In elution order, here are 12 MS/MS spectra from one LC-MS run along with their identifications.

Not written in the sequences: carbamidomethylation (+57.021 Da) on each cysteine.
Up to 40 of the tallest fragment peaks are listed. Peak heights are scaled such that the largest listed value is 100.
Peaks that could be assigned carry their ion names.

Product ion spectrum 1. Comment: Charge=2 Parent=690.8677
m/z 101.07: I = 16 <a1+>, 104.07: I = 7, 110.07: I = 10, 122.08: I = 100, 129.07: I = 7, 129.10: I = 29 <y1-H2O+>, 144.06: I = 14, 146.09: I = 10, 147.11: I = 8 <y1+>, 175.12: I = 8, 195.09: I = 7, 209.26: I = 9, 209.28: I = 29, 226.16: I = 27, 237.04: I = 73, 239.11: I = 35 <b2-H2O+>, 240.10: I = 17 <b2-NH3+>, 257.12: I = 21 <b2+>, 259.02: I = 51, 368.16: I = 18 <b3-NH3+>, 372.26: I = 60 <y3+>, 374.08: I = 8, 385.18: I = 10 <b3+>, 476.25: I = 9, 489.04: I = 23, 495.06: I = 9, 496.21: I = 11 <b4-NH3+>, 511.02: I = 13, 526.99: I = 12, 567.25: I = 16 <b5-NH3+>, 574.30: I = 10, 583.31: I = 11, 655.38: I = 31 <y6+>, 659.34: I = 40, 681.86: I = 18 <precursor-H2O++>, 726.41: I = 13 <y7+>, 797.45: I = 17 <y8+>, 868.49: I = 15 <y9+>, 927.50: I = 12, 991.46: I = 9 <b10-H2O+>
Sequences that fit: {"QQQQAAAPADPKK": "99%"}
Molecular formula: C58H97N19O20 | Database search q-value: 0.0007 | Measured neutral mass: 1379.721 Da

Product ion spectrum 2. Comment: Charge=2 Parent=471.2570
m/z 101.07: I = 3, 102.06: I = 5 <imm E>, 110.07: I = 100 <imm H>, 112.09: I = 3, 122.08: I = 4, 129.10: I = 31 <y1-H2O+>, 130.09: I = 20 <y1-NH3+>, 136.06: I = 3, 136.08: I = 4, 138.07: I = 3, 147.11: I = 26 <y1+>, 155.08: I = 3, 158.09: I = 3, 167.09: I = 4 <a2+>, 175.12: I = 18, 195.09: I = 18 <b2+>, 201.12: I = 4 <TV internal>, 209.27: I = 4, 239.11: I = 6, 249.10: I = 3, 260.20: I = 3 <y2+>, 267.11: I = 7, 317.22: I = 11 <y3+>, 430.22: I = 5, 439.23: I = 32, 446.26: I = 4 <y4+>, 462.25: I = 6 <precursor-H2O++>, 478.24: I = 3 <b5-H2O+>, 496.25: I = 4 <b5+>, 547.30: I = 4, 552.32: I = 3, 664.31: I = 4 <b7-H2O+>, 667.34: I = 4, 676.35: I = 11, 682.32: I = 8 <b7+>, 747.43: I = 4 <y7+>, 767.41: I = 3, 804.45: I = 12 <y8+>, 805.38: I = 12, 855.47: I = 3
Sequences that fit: {"HGTTVEGLK": "99%"}
Molecular formula: C40H68N12O14 | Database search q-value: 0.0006 | Measured neutral mass: 940.499 Da

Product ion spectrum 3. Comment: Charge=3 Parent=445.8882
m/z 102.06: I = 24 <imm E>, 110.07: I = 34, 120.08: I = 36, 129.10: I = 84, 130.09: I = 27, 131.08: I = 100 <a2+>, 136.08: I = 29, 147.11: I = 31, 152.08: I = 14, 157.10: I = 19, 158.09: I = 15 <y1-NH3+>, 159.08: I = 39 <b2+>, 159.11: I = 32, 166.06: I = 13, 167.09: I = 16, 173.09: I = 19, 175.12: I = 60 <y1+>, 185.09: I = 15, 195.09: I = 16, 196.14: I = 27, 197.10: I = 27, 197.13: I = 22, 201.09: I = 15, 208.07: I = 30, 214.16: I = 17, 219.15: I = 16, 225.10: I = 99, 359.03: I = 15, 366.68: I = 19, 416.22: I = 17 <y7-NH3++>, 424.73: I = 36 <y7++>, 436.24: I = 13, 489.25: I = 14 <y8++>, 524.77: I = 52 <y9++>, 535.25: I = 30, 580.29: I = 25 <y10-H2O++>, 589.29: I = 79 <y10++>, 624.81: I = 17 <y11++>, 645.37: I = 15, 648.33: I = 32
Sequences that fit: {"SAEAELRETSSR": "99%"}
Molecular formula: C52H90N18O23 | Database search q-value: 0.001 | Measured neutral mass: 1334.643 Da

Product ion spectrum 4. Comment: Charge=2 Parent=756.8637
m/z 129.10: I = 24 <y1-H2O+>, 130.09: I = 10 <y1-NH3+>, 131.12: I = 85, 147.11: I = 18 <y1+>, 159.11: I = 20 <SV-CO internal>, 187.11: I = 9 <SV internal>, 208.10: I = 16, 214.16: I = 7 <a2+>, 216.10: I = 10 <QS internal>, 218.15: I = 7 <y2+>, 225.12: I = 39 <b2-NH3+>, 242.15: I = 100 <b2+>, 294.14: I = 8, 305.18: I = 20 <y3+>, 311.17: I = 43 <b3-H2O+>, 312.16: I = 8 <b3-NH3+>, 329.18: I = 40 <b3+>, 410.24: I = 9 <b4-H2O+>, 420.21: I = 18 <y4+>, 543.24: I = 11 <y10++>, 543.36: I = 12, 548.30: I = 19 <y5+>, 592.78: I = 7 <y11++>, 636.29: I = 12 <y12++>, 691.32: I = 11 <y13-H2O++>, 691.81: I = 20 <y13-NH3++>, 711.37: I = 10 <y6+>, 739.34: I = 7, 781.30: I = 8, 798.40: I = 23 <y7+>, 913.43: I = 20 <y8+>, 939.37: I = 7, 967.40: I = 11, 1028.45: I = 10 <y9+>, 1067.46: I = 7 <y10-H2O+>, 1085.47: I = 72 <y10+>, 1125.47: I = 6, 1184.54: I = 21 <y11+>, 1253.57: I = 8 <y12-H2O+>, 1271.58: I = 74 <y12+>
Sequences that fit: {"LQSVGDDSYKDSAK": "99%"}
Molecular formula: C63H101N17O26 | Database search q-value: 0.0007 | Measured neutral mass: 1511.713 Da

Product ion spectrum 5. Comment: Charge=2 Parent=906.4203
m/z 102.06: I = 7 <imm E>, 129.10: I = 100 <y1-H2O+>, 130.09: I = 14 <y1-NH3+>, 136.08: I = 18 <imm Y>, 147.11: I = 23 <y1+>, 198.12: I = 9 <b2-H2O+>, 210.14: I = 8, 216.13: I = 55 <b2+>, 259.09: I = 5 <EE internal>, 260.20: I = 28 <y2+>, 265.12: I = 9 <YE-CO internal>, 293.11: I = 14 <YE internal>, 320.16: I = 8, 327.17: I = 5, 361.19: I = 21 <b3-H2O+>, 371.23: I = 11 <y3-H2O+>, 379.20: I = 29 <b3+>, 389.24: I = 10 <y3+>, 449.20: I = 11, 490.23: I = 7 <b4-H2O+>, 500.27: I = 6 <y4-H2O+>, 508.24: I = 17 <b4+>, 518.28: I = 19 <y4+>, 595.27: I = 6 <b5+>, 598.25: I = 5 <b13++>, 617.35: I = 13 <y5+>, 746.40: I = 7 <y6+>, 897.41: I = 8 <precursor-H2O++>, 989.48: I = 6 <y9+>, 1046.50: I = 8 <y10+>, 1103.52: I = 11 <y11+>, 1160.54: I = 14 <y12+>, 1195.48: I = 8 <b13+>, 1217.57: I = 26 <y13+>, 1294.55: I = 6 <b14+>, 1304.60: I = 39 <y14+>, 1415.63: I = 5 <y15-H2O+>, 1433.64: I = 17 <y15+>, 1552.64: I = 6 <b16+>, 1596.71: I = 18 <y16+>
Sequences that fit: {"SKYESGGGGGGEEVEELK": "99%"}
Molecular formula: C75H118N20O32 | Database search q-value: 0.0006 | Measured neutral mass: 1810.826 Da

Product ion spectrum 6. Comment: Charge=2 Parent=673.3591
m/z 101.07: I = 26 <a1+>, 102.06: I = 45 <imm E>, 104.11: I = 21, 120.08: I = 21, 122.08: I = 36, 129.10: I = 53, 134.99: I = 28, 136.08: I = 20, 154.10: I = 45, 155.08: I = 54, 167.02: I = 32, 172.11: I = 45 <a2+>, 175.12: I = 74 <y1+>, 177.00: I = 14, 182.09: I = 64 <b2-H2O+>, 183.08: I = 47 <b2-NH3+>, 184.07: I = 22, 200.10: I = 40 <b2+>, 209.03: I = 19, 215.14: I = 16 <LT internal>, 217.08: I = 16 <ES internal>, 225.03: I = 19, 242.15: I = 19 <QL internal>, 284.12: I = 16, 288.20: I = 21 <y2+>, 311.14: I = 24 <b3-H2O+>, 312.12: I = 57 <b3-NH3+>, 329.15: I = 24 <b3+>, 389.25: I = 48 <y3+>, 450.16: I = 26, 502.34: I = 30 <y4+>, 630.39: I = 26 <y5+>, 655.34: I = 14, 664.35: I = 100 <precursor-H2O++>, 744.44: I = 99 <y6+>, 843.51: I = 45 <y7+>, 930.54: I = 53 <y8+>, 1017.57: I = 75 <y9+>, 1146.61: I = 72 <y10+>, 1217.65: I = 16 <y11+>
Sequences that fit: {"QAESSVNQLTIR": "99%"}
Molecular formula: C55H96N18O21 | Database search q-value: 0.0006 | Measured neutral mass: 1344.704 Da

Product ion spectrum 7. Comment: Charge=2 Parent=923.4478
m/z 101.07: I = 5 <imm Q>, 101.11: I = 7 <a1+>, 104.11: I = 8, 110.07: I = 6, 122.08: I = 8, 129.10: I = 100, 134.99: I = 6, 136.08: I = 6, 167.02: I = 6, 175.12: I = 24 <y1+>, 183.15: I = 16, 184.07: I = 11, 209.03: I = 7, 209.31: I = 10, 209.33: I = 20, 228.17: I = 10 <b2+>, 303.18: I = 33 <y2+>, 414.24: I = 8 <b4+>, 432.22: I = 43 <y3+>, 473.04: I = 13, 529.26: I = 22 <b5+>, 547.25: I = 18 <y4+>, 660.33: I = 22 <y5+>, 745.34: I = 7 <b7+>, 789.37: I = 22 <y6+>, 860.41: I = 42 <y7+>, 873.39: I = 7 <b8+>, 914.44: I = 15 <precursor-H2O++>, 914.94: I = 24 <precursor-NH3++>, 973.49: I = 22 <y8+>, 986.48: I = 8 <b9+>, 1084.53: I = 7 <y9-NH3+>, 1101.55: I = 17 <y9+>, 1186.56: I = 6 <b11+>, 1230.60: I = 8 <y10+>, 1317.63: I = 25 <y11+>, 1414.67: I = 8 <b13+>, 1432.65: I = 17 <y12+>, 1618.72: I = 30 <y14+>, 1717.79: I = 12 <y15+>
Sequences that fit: {"KVGEDSEQLAELDEQR": "99%"}
Molecular formula: C75H124N22O32 | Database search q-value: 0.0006 | Measured neutral mass: 1844.881 Da

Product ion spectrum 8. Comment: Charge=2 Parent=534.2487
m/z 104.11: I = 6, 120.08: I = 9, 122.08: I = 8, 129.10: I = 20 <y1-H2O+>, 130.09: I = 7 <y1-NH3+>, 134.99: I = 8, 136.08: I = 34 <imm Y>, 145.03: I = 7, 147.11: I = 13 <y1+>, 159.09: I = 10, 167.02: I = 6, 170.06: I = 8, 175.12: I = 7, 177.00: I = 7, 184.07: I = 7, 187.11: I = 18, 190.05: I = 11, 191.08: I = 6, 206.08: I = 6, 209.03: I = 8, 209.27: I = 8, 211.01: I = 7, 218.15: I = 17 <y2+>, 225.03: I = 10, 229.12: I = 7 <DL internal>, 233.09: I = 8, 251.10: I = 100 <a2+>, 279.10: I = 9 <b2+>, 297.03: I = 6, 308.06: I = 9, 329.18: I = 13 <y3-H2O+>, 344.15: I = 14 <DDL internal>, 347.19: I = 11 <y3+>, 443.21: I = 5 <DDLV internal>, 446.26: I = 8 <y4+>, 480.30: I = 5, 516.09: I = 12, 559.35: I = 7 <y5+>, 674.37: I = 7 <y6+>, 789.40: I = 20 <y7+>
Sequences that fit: {"DYDDLVEAK": "99%"}
Molecular formula: C46H70N10O19 | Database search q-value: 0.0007 | Measured neutral mass: 1066.483 Da

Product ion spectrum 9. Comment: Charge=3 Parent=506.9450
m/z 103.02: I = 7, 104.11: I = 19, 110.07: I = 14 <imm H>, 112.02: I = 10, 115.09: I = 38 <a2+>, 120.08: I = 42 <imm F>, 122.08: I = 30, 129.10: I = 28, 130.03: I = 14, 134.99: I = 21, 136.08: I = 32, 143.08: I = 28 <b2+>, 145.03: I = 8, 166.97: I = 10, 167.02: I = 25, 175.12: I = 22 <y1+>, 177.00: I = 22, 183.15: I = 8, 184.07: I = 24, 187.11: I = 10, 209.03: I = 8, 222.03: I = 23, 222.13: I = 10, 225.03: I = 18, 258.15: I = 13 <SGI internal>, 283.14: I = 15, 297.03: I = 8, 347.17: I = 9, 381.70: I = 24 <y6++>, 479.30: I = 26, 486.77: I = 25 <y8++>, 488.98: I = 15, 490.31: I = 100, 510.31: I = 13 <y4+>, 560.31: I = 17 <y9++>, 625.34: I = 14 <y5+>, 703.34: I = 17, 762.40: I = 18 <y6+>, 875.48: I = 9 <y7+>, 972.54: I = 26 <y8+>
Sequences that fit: {"AASGIFPLHDVHVR": "99%"}
Molecular formula: C69H107N21O18 | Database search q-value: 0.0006 | Measured neutral mass: 1517.813 Da

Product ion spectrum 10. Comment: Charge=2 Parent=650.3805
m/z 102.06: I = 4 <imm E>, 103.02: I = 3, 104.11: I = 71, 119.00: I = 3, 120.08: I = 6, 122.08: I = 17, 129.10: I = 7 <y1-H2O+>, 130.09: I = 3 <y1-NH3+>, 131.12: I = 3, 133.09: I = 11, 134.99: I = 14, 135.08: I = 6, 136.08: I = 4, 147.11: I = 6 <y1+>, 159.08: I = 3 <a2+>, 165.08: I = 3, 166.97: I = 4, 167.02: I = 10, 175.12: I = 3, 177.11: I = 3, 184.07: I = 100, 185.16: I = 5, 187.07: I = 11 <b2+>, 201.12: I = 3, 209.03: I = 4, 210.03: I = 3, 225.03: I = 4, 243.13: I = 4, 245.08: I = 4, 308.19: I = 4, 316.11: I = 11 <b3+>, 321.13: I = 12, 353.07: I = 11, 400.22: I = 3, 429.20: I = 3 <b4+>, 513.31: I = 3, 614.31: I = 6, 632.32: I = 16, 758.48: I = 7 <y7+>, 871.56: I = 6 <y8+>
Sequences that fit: {"ADELLSAQLLVK": "90%"}
Molecular formula: C58H102N14O19 | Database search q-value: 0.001 | Measured neutral mass: 1298.746 Da

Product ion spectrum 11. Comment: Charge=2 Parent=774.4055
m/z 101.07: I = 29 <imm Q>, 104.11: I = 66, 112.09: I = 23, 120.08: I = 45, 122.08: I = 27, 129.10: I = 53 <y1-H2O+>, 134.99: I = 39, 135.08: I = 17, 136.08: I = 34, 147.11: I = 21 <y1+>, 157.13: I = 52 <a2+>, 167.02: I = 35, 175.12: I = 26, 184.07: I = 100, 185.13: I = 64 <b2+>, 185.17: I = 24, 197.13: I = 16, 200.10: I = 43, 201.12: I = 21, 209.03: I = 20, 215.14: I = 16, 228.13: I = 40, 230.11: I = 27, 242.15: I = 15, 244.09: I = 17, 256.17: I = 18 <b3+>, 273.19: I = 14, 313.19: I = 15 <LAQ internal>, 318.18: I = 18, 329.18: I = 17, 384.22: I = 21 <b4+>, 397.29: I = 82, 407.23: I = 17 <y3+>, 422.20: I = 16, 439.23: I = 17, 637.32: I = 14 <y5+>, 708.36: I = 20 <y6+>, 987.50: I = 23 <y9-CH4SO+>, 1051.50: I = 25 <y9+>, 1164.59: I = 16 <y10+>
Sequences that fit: {"ALAQIEDVATELM(+15.99)K": "99%"}
Molecular formula: C66H114N16O24S | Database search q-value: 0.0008 | Measured neutral mass: 1546.796 Da

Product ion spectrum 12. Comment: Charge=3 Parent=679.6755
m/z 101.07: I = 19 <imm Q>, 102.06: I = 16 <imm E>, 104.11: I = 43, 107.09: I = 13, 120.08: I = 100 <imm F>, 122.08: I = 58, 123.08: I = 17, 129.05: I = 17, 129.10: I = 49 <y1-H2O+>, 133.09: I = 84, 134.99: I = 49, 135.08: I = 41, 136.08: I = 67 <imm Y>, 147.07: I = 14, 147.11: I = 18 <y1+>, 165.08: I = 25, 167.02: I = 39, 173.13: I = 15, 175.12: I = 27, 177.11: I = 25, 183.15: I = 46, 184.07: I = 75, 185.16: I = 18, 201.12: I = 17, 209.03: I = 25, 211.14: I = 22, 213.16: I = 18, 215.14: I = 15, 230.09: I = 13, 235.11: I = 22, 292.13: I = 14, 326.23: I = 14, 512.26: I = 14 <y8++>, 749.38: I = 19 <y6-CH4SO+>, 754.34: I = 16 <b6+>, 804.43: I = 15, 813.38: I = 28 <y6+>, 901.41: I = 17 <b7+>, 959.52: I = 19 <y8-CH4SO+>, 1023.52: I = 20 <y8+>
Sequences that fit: {"GYKFEEFLPIYQEVM(+15.99)K": "90%"}
Molecular formula: C97H141N19O27S | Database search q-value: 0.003 | Measured neutral mass: 2036.005 Da

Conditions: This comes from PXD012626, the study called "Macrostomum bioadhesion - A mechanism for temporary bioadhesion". Source organism: Macrostomum lignano. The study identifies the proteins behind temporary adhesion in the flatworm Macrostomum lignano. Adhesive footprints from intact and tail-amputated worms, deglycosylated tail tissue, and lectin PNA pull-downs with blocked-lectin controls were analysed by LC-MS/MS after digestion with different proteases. Sample details: strain: DV1. Peptides were generated by digestion with trypsin. Acquired on Q Exactive with HCD.